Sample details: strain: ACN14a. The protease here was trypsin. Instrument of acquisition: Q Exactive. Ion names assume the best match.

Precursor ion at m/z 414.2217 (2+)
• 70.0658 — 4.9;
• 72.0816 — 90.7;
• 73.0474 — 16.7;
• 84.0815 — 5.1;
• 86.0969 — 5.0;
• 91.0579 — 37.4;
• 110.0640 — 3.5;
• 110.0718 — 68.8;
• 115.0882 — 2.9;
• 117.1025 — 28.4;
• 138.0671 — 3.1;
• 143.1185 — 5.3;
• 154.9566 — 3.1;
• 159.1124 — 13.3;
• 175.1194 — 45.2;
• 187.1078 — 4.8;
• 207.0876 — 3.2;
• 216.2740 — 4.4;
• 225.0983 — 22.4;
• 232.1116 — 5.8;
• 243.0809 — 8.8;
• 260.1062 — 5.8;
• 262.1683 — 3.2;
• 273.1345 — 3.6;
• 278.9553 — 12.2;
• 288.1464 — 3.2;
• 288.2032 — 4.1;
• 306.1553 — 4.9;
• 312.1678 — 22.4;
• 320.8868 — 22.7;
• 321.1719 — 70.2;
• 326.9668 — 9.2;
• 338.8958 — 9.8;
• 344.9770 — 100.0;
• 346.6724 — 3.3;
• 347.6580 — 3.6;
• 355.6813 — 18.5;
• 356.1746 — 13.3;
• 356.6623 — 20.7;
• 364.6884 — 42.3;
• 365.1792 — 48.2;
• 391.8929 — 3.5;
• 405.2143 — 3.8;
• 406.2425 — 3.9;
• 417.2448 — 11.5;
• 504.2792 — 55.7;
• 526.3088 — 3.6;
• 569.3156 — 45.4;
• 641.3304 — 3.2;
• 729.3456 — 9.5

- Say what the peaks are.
  175.1194 → y1+
417.2448 → y3+
504.2792 → y4+
641.3304 → y5+
321.1719 → y5++
364.6884 → y6++
187.1078 → b2+
312.1678 → y5-H2O++
355.6813 → y6-H2O++
356.1746 → y6-NH3++
306.1553 → b3-H2O+
159.1124 → a2+
405.2143 → prec-H2O++
207.0876 → internal SH-H2O
225.0983 → internal SH
72.0816 → imm(V)
86.0969 → imm(L/I)
110.0718 → imm(H)

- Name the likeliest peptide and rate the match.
  VSHSIER
Chance of being right: 0.95

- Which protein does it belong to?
  Branched-chain amino acid ABC transporter, ATP-binding protein (FRAAL1484, Q0RQN3), residues 127 to 133.

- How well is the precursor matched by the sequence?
  The theoretical value, m/z 414.2221, yields a relative error of -1.0 ppm.